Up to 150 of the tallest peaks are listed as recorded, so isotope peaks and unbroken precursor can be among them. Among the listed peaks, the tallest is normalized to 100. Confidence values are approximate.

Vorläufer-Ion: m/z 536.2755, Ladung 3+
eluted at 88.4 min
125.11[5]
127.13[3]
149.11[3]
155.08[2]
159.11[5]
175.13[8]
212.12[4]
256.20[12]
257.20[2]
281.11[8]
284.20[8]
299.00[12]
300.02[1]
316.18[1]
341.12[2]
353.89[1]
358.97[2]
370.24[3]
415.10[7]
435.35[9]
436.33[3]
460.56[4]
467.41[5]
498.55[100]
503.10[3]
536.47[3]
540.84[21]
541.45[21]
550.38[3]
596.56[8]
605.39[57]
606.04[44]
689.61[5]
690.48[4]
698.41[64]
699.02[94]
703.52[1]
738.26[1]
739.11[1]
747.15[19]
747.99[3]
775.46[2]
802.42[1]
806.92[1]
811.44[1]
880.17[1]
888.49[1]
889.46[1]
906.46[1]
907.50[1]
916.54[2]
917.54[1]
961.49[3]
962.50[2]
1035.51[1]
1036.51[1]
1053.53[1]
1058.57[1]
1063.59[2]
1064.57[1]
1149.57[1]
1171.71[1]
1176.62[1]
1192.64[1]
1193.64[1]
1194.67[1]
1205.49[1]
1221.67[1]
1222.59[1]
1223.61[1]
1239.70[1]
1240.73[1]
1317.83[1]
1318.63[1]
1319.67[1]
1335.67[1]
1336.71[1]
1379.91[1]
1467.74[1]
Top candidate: GGPWEFNLRDLFR
How sure: 0.99
Mods: none
Bond coverage: 9 of 12
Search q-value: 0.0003
Protein: Midasin (Mdn1, A2ANY6)
Residues the ladder does not order: N7-R9, L11-F12
Peak identities: y1 at 175.13, y3 at 435.35, y4 at 550.38, y7++ at 467.41, y8++ at 540.84, y9++ at 605.39, y10++ at 698.41, y11++ at 747.15, y11+++ at 498.55, y12++ at 775.46, b3 at 212.12, y9-H2O++ at 596.56, a4 at 370.24, W immonium at 159.11, y3 M+1 at 436.33

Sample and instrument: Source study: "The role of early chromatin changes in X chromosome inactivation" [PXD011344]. This one is from Mus musculus. Sample conditions: strain: TX1072 female embryonic stem cell line or derived clone; material: embryonic stem cell nuclear extract; extract: anti-FLAG immunoprecipitation, on-bead digest. Digestion protease: trypsin. Spectra were recorded on Orbitrap Fusion using HCD fragmentation. Fragment m/z values are accurate only to about 0.5.